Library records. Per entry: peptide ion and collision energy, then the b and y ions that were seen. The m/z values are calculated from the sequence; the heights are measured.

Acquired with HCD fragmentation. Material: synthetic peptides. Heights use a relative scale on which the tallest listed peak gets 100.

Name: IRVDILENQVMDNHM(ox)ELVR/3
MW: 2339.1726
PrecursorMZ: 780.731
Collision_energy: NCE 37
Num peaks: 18
175.119 75 y1
387.271 23 y3
477.274 15 b8²⁺
484.288 83 b4
516.314 19 y4
541.304 28 b9²⁺
597.372 88 b5
663.349 16 y5
710.456 100 b6
800.408 16 y6
839.499 98 b7
953.541 63 b8
1029.478 14 y8
1081.600 59 b9
1160.519 27 y9
1180.668 34 b10
1426.736 18 b12
1540.779 10 b13

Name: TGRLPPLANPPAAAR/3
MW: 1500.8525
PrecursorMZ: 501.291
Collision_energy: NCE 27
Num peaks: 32
158.092 1 b3²⁺
159.076 1 b2
175.119 3 y1
243.145 9 y5²⁺
246.156 1 y2
263.161 18 b5²⁺
291.672 100 y6²⁺
311.687 39 b6²⁺
315.178 2 b3
317.193 1 y3
348.693 7 y7²⁺
368.229 19 b7²⁺
384.212 1 y8²⁺
388.230 5 y4
403.748 28 b8²⁺
428.262 5 b4
460.769 17 b9²⁺
485.283 79 y5
489.280 1 y10²⁺
509.296 4 b10²⁺
525.314 3 b5
537.806 2 y11²⁺
582.336 97 y6
622.367 1 b6
696.379 23 y7
700.910 1 y14²⁺
735.451 31 b7
767.416 9 y8
806.488 43 b8
880.500 1 y9
920.531 38 b9
977.553 1 y10

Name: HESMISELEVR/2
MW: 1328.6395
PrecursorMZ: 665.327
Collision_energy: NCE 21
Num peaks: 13
175.119 4 y1
267.109 77 b2
274.187 21 y2
354.141 7 b3
598.265 14 b5
732.389 21 y6
814.340 5 b7
845.473 11 y7
976.513 11 y8
1056.467 17 b9
1063.545 100 y9
1155.535 6 b10
1192.588 35 y10